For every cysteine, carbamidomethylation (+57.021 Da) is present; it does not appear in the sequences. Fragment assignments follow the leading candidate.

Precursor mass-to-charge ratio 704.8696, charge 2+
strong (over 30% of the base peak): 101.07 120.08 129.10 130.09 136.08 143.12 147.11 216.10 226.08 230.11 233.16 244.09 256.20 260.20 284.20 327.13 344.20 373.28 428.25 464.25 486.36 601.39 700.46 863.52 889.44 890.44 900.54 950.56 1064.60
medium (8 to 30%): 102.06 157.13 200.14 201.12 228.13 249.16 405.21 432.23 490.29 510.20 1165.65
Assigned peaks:
- 147.11: y1 +K
- 260.20: y2 +I
- 373.28: y3 +I
- 486.36: y4 +L
- 601.39: y5 +D
- 700.46: y6 +V
- 863.52: y7 +Y
- 950.56: y8 +S
- 1064.60: y9 +N
- 1165.65: y10 +T
- 244.09: b2 +EN
- 129.10: y1-H2O
- 130.09: y1-NH3
- 226.08: b2-H2O
- 327.13: b3-H2O
- 102.06: a1
- 216.10: a2
- 136.08: imm. Y
Peptide matches:
* ENTNSYVDLIIK | 0.99
Precursor mass error: +0.1 ppm
Explained intensity: 52%
Source protein: CN hydrolase domain-containing protein (PSYICH_LOCUS14671, A0A9P0D7Q9)
Position in protein: 45-56
Organism: Psylliodes chrysocephalus
Precursor neutral mass: 1407.725 Da
Stretches of unproven order: E1-N2

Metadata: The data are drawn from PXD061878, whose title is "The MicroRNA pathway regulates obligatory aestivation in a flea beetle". The sample under study is from Psylliodes chrysocephalus. Sample details: material: whole body, adult females (pool of 4). Digested with trypsin. Acquisition details: instrument Q Exactive, fragmentation HCD.